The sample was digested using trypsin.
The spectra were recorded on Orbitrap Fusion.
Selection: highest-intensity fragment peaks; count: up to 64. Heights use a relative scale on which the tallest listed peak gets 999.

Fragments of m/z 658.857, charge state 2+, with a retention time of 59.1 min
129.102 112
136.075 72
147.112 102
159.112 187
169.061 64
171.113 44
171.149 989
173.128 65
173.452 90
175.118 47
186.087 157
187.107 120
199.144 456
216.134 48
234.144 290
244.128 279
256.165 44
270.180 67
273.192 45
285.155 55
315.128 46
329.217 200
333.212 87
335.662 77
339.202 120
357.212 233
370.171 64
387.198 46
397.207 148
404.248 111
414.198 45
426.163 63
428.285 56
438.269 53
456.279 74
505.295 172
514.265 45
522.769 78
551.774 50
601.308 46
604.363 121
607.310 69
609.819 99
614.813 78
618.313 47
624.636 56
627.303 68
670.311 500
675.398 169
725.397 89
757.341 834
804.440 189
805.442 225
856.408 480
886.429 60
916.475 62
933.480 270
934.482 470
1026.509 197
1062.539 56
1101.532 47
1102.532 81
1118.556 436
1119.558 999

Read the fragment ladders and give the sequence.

The neutral mass calculated from the precursor m/z 658.857 and charge 2+ is 1315.699 Da.

From the C-terminus, the y series, with water plus one proton (19.018) as its origin:
y1 147.112: +128.094 = K
y2 234.144: +87.032 = S
y3 333.212: +99.068 = V
y4 404.248: +71.036 = A
y5 505.295: +101.047 = T
y6 604.363: +99.068 = V
y7 675.398: +71.035 = A
y8 804.440: +129.042 = E
y9 933.480: +129.040 = E
y11 1118.556: +185.076 = a gap that fits A + N, or G + Q (order open)
Whole peptide (MH+) minus the last y ion: 198.15 = maybe V + V

Reading from the N-terminal end, the b series starts at a proton (1.007):
b2 199.144: +198.137 = maybe V + V
b3 256.165: +57.021 = G

Joining the ladders at b 256.165 and y 933.480: 128.07 = Q

So far the sequence reads [198.137]GQEEAVTAVSK, with masses in place of the unread parts.

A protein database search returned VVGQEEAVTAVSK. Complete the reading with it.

VV weighs 198.137, for the gap of 198.137.
The peptide's calculated mass is 1315.698 Da.

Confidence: 99%
Interpreted peaks:
- a2, 171.149
- b2, 199.144
- y11, 1118.556
- y2, 234.144
- y9, 933.480
- y8, 804.440
- y5, 505.295
- y7, 675.398
- y6, 604.363
- y1-H2O, 129.102
- y4, 404.248
- y1, 147.112
- y3, 333.212
- y10-NH3++, 522.769
- int(VGQ), 285.155
- y2-H2O, 216.134
- y11-NH3, 1101.532
- int(GQE), 315.128
- int(VGQE), 414.198
- b3, 256.165